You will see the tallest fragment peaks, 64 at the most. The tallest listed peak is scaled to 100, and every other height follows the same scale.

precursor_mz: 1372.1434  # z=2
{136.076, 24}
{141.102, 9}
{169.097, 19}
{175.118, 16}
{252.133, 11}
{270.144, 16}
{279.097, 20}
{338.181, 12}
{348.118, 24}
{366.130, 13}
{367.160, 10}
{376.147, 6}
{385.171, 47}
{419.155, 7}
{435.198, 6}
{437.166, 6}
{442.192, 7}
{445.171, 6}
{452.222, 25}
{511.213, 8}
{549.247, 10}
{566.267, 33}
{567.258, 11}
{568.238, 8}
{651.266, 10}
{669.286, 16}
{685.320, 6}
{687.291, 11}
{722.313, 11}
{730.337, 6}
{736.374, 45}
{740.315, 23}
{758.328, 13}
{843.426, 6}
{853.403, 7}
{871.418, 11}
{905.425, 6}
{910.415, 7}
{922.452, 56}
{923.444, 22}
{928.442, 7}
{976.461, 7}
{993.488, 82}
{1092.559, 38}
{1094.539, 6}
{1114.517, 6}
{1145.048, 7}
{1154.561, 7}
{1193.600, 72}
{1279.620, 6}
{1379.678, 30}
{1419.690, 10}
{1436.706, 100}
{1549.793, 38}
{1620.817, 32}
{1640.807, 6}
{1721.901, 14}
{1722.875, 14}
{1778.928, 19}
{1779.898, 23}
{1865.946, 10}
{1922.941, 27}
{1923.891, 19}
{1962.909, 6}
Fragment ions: y1 = 175.118; y2 = 338.181; y3 = 452.222; y4 = 566.267; y5 = 736.374; y6 = 922.452; y7 = 993.488; y8 = 1092.559; y9 = 1193.600; y10 = 1379.678; y11 = 1436.706; y12 = 1549.793; y13 = 1620.817; y16 = 1865.946; y17 = 1922.941; b2 = 279.097; b3 = 366.130; b4 = 437.166; y3-NH3 = 435.198; y4-NH3 = 549.247; y6-NH3 = 905.425; y7-NH3 = 976.461; y11-NH3 = 1419.690; y21-H2O(2+) = 1145.048; b3-H2O = 348.118; b4-H2O = 419.155; int(AP-CO) = 141.102; int(AP) = 169.097; int(PAT-H2O) = 252.133; int(PAT) = 270.144; int(PATD) = 385.171; int(PATDG) = 442.192; Y immonium = 136.076
Candidate peptides: {"YDSAPATDGSGTALGWTVAWK[Acetyl]NNYR": "90%"}
Mods: acetylation on K21
Elemental formula: C122H175N33O40
Explained intensity: 72%
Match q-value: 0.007
Source protein: Streptavidin (P22629)
Residues the ladder does not order: Y1-D2, P5-D8, S10-T12

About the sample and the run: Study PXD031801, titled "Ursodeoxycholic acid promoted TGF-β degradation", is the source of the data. The sample was sourced from Mus musculus. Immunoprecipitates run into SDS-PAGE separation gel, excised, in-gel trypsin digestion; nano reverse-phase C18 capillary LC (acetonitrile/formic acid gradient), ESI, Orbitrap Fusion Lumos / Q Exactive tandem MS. Enzyme used for proteolysis: trypsin. Spectra were acquired by HCD fragmentation; the instrument was Orbitrap Fusion Lumos.